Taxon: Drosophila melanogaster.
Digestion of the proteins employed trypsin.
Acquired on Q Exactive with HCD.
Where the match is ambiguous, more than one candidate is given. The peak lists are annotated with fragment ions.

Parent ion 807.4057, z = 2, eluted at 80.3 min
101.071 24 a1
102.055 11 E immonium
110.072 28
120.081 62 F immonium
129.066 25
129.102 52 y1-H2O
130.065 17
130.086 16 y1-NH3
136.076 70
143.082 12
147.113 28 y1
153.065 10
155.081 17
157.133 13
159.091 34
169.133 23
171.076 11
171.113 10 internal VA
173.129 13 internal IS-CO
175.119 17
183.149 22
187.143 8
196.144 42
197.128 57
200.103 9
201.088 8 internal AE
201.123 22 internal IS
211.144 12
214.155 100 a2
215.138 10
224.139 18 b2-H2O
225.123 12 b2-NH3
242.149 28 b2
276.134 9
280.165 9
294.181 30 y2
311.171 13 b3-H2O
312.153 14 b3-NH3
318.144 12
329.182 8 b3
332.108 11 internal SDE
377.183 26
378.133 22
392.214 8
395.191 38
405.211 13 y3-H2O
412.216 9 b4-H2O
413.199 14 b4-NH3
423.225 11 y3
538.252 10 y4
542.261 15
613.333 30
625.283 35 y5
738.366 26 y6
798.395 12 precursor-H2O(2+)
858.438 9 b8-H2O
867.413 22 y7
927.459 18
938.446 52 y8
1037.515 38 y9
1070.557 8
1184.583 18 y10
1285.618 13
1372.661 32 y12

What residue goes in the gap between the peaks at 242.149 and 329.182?
For a gap of 87.033, the match is serine (S), with residue mass 87.032.

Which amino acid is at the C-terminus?
K, that is, lysine.

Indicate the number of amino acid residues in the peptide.
14 residues in total.

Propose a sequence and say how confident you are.
QISTFVAEISDEFK (99%)

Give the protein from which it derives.
Coatomer subunit gamma (gammaCOP, Q8I0G5), residues 372 to 385 (shared; other genes: 1).